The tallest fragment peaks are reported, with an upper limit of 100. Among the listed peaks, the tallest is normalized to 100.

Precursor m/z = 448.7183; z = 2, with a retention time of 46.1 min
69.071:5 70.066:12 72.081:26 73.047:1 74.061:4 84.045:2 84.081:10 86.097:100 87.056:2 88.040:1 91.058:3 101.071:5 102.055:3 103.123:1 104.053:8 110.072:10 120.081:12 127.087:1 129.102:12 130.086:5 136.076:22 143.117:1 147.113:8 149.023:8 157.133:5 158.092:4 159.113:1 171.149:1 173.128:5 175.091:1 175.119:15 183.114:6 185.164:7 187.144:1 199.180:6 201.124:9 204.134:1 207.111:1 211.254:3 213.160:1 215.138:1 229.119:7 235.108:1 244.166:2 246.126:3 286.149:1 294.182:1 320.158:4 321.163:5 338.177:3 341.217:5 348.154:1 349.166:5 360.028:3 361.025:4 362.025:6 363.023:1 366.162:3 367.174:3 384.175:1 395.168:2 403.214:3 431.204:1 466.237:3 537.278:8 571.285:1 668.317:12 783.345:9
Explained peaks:
175.119 y1
338.177 y2
466.237 y3
537.278 y4
668.317 y5
783.345 y6
229.119 b2
158.092 y1-NH3
201.124 a2
84.045 immonium Q-NH3
86.097 immonium L/I
88.040 immonium D
101.071 immonium Q
104.053 immonium M
136.076 immonium Y
Leading candidate: IDMAQYR 0.98
Molecular formula: C38H61N11O12S | Error: -0.2 ppm | Intensity explained: 48% | Measured neutral mass: 895.422 Da

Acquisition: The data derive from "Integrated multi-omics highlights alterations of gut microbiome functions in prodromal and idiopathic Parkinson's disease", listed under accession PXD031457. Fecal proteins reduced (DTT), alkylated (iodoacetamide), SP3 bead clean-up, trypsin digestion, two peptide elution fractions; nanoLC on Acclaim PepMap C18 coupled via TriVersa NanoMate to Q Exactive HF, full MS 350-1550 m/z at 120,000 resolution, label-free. Sample conditions: organism: human gut metagenome; material: feces. The enzyme used for digestion was trypsin. Which instrument? Q Exactive HF.